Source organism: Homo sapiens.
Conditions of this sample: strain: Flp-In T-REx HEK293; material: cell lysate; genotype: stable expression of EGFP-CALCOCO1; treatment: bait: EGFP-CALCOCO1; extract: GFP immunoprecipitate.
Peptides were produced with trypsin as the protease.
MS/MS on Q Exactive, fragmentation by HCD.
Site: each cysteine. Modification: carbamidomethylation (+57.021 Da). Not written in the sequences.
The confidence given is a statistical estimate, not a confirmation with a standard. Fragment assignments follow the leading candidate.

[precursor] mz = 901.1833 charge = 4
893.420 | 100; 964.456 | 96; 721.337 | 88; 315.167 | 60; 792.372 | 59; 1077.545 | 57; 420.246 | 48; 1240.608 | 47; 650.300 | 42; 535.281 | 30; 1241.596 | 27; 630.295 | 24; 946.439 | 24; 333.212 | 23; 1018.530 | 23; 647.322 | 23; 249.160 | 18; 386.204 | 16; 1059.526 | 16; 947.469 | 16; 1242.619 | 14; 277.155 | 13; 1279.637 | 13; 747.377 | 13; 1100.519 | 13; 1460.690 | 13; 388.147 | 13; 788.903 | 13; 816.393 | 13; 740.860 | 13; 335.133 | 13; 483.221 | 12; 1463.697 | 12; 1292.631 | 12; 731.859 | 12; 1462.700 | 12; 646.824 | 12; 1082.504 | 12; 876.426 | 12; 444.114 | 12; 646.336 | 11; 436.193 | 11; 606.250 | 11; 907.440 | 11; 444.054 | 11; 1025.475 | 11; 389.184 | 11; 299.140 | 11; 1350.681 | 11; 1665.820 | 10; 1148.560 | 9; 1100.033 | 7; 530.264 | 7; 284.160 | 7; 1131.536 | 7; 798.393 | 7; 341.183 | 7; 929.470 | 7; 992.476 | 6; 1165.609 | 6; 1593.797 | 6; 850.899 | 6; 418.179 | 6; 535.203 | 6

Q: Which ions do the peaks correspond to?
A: y3 at 333.212, y4 at 420.246, y5 at 535.281, y6 at 650.300, y7 at 721.337, y8 at 792.372, y9 at 893.420, y10 at 964.456, y11 at 1077.545, y12 at 1240.608, y14 at 1460.690, b3 at 315.167, b4 at 386.204, b6 at 647.322, b10 at 1025.475, b11 at 1082.504, b13 at 1292.631, b13^2+ at 646.824, b15^2+ at 740.860, b16 at 1593.797, b22^2+ at 1100.033, y10-H2O at 946.439, y11-H2O at 1059.526, y11-H2O^2+ at 530.264, b5-NH3 at 483.221, b6-NH3 at 630.295, b15-H2O at 1462.700, b15-NH3 at 1463.697, b15-H2O^2+ at 731.859, b16-NH3^2+ at 788.903, internal-YL-CO at 249.160, internal-YL at 277.155, internal-NGY at 335.133, internal-SENG at 388.147, internal-PGHSG at 436.193

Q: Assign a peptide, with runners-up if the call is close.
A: TNVANFPGHSGPITSIAFSENGYYLATAADDSSVK, 99%